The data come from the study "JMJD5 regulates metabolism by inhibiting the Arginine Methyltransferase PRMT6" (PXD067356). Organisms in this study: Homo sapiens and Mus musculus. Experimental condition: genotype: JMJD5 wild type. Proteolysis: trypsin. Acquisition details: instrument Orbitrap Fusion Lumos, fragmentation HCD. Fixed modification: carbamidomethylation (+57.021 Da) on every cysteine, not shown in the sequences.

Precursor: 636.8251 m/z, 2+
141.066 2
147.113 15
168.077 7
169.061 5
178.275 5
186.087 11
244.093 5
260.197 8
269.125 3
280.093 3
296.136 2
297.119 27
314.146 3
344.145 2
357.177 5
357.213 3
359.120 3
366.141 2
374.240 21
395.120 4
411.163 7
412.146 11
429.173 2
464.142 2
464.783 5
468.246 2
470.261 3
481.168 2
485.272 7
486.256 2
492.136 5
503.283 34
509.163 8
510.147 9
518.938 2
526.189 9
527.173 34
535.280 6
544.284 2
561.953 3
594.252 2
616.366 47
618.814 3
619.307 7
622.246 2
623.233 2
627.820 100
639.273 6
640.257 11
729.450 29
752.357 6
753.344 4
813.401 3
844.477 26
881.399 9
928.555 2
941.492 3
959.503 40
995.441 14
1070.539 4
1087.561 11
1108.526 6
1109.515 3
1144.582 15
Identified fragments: y1 = 147.113 | y2 = 260.197 | y3 = 374.240 | y4 = 503.283 | y5 = 616.366 | y6 = 729.450 | y7 = 844.477 | y8 = 959.503 | y9 = 1087.561 | y9(2+) = 544.284 | y10 = 1144.582 | b2 = 186.087 | b3 = 314.146 | b4 = 429.173 | y3-NH3 = 357.213 | y4-H2O = 485.272 | y4-NH3 = 486.256 | y8-H2O = 941.492 | y9-NH3 = 1070.539 | y9-H2O(2+) = 535.280 | b2-H2O = 168.077 | b2-NH3 = 169.061 | b3-H2O = 296.136 | b3-NH3 = 297.119 | b4-H2O = 411.163 | b4-NH3 = 412.146 | b5-H2O = 526.189 | b5-NH3 = 527.173 | b6-H2O = 639.273 | b6-NH3 = 640.257 | b7-H2O = 752.357 | b7-NH3 = 753.344 | b8-H2O = 881.399 | b9-H2O = 995.441 | b10-H2O = 1108.526 | b10-NH3 = 1109.515 | precursor-H2O(2+) = 627.820 | int QD = 244.093 | int DDL = 344.145 | int LEN = 357.177 | int QDD = 359.120 | int LLEN = 470.261
Interpretation: QGQDDLLENIK - firm
Modified residues: none
Monoisotopic mass: 1271.6357 Da
Intensity explained: 88%
Cleavages seen: 10 of 10
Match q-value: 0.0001
Neutral mass: 1271.636 Da
Order not shown by the fragments: none